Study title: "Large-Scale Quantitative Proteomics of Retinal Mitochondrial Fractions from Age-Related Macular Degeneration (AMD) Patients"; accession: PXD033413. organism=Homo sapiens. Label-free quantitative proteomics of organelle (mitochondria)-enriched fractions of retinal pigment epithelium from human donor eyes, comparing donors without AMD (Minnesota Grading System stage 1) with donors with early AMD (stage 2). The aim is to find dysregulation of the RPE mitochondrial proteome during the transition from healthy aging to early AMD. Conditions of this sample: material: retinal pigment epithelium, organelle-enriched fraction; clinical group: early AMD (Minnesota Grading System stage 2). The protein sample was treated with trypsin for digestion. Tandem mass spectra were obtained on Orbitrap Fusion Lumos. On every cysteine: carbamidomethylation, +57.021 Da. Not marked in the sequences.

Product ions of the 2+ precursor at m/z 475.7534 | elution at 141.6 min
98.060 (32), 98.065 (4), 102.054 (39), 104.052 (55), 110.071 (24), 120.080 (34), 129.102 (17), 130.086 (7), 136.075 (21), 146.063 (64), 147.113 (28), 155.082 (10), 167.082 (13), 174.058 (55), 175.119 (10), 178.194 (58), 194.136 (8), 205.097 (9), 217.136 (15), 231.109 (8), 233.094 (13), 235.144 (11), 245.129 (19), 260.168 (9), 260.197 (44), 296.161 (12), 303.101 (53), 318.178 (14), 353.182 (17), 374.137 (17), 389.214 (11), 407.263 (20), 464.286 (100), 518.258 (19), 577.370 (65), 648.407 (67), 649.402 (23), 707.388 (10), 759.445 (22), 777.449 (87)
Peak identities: 147.113 [y1]; 260.197 [y2]; 407.263 [y3]; 464.286 [y4]; 577.370 [y5]; 648.407 [y6]; 777.449 [y7]; 174.058 [b1]; 303.101 [b2]; 374.137 [b3]; 129.102 [y1-H2O]; 130.086 [y1-NH3]; 759.445 [y7-H2O]; 146.063 [a1]; 205.097 [internal-GF]; 318.178 [internal-LGF]; 102.054 [imm. E]; 104.052 [imm. M]; 120.080 [imm. F]
Leading candidate: (ac)-MEALGFLK
Conf.: 99%
Chemical formula: C44H71N9O12S | Calculated monoisotopic mass: 949.4943 Da | Explained intensity: 70% | Bond coverage: 7 of 7 | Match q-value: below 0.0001 | Protein match: Thromboxane-A synthase (TBXAS1, P24557) | Protein positions: 1-8 | Protein's organism: Homo sapiens | Observed mass: 949.492 Da | Stretches of unproven order: none